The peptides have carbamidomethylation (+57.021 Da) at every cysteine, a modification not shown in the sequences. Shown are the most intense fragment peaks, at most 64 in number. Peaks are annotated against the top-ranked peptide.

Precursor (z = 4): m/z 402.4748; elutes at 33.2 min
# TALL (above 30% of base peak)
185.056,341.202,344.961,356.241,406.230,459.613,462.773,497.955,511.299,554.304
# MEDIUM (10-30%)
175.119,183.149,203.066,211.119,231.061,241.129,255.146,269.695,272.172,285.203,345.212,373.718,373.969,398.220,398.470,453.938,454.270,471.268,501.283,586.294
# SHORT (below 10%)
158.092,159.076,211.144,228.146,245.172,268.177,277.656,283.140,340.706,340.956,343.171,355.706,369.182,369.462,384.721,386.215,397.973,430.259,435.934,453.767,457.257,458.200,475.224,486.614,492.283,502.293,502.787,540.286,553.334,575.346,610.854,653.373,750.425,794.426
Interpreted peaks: 175.119 is y1+ +R; 272.172 is y2+ +P; 386.215 is y3+ +N; 457.257 is y4+ +A; 554.304 is y5+ +P; 277.656 is y5++; 355.706 is y6++ +R; 406.230 is y7++ +T; 462.773 is y8++ +L; 511.299 is y9++ +P; 341.202 is y9+++; 575.346 is y10++ +K; 435.934 is y11+++ +R; 459.613 is y12+++ +A; 344.961 is y12++++; 497.955 is y13+++ +D; 373.718 is y13++++; 231.061 is b2+ +DD; 458.200 is b4+ +AR; 586.294 is b5+ +K; 158.092 is y1-NH3+; 255.146 is y2-NH3+; 794.426 is y7-NH3+; 453.767 is y8-H2O++; 502.293 is y9-H2O++; 502.787 is y9-NH3++; 203.066 is a2+; 397.973 is precursor-H2O++++; 398.220 is precursor-NH3++++; 183.149 is PL-CO internal; 211.144 is PL internal; 228.146 is AR internal; 283.140 is PAN internal; 285.203 is RK internal; 343.171 is DAR internal; 356.241 is ARK internal; 471.268 is DARK internal; 345.212 is y12++++ M+1; 373.969 is y13++++ M+1; 398.470 is precursor-NH3++++ M+1
Best match: DDARKPLTRPANPR
Probability correct: 0.99
Chemical formula: C67H115N25O21
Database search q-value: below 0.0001
Protein's organism: Ruegeria pomeroyi
Neutral mass: 1605.870 Da
Residues the ladder does not order: none

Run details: Species in the dataset: Alteromonas macleodii and Ruegeria pomeroyi DSS-3. Sample details: strain: DSS-3; material: cells; medium: glucose + acetate. Digestion was done with trypsin. Acquired on Orbitrap Fusion.